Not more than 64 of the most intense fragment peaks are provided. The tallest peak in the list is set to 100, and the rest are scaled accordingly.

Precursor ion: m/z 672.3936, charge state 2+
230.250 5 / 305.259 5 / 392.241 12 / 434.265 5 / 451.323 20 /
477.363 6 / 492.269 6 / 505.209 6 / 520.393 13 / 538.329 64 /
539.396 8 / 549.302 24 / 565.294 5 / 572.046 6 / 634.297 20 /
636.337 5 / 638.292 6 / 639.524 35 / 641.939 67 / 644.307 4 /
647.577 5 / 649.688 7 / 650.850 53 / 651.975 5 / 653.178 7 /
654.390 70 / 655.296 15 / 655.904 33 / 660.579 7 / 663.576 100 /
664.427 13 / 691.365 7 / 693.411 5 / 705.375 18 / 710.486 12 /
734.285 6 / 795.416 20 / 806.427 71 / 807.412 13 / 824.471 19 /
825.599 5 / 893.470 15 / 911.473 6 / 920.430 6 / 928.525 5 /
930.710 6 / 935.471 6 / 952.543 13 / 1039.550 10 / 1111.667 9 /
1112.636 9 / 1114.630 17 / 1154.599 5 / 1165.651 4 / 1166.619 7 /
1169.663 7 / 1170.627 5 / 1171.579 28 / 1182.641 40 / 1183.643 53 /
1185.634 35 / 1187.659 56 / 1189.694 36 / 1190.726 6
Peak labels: 451.323 (y1) | 538.329 (y2) | 824.471 (y5) | 952.543 (y6) | 392.241 (b1) | 705.375 (b4) | 806.427 (b5) | 893.470 (b6) | 693.411 (y4-NH3) | 935.471 (y6-NH3)
Ranked matches:
1) [TMTpro]-SQNATSK[TMTpro] (0.85)
Modifications: a TMTpro tag on the N-terminus and a TMTpro tag on K7
Calculated monoisotopic mass: 1342.7702 Da
Precursor error: +1.8 ppm
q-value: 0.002
Order not shown by the fragments: N3-A4

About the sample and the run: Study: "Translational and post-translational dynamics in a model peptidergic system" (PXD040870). Origin (species): Rattus norvegicus. The sample: strain: Sprague Dawley; material: supraoptic nucleus (neuronal cell bodies); group: treatments mixed within TMT plex: control and 48 h water deprivation; fraction: 12. Enzyme: trypsin. Run on Orbitrap Fusion Lumos, fragmented with CID.